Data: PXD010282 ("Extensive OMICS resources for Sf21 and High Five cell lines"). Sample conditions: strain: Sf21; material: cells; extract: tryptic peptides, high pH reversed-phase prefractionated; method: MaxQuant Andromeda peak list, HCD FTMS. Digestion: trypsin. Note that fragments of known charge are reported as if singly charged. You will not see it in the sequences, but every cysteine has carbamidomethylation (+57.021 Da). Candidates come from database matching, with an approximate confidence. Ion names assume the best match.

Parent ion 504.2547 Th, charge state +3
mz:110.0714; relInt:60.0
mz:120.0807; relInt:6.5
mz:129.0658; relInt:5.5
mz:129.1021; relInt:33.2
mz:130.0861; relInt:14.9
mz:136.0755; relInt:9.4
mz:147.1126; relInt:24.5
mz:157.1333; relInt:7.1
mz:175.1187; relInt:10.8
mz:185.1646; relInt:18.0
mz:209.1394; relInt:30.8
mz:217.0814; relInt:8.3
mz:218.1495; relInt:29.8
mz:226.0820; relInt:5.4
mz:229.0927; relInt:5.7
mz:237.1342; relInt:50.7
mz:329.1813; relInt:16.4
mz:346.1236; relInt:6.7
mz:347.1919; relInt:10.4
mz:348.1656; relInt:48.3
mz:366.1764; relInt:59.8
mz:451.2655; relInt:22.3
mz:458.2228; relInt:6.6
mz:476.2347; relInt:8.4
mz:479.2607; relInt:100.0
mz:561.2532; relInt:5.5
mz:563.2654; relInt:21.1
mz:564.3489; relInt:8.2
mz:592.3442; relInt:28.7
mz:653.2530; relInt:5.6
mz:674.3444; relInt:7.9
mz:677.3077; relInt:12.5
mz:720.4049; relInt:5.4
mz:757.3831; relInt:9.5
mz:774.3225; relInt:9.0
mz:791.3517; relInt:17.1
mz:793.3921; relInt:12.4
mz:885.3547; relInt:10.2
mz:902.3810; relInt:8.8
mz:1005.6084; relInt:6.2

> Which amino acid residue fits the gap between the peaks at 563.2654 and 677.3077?
The gap is 114.0423, which matches asparagine (N), residue mass 114.0429.

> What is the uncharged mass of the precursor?
1509.742 Da, the result of (m/z minus 1.00728) times 3.

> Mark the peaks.
147.1126,y1 +K
218.1495,y2 +A
347.1919,y3 +E
476.2347,y4 +E
563.2654,y5 +S
677.3077,y6 +N
791.3517,y7 +N
237.1342,b2 +HV
366.1764,b3 +E
479.2607,b4 +I
592.3442,b5 +L
720.4049,b6 +Q
129.1021,y1-18
130.0861,y1-17
329.1813,y3-18
458.2228,y4-18
774.3225,y7-17
902.3810,y8-17
348.1656,b3-18
209.1394,a2
451.2655,a4
564.3489,a5
217.0814,int SE
229.0927,int NN
346.1236,int SEE
110.0714,Imm-H

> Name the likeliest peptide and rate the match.
HVEILQNNSEEAK (secure, 99%)

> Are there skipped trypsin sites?
No missed sites.

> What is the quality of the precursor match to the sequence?
0.0 ppm, based on a calculated m/z of 504.2547.

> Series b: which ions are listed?
b2, b3, b4, b5 and b6.

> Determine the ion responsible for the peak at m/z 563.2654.
At m/z 563.2654 the ion is y5, which denotes the last 5 residues (SEEAK), charge 1+.